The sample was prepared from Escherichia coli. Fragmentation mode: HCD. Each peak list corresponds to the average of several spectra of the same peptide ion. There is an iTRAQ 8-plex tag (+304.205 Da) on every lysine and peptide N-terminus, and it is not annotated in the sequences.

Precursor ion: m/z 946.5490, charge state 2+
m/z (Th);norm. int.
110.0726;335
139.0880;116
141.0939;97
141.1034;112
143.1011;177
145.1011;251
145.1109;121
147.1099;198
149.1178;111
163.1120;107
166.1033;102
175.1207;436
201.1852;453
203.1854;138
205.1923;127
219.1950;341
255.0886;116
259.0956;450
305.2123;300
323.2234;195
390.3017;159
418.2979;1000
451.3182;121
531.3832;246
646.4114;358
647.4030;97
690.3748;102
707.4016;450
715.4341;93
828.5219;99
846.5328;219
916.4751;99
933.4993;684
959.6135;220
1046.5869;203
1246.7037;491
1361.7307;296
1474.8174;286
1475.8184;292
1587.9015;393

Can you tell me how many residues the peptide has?
Number of residues: 15.

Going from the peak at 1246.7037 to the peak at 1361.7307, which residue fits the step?
The residue mass of aspartate (D) is 115.0269, which matches the gap of 115.0270.

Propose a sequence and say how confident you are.
- LIDSIIPEPLGGAHR | very strong, 99%

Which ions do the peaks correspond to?
175.1207 is y1, 707.4016 is y7, 933.4993 is y9, 1046.5869 is y10, 1246.7037 is y12, 1361.7307 is y13, 1474.8174 is y14, 418.2979 is b1, 531.3832 is b2, 646.4114 is b3, 846.5328 is b5, 959.6135 is b6, 690.3748 is y7-NH3, 916.4751 is y9-NH3, 715.4341 is b4-H2O, 828.5219 is b5-H2O, 390.3017 is a1, 110.0726 is Imm-H, 305.2123 is whole tag, 1475.8184 is y14 iso1

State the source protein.
Acetyl-coenzyme A carboxylase carboxyl transferase subunit alpha (accA, P0ABD5), residues 263 to 277.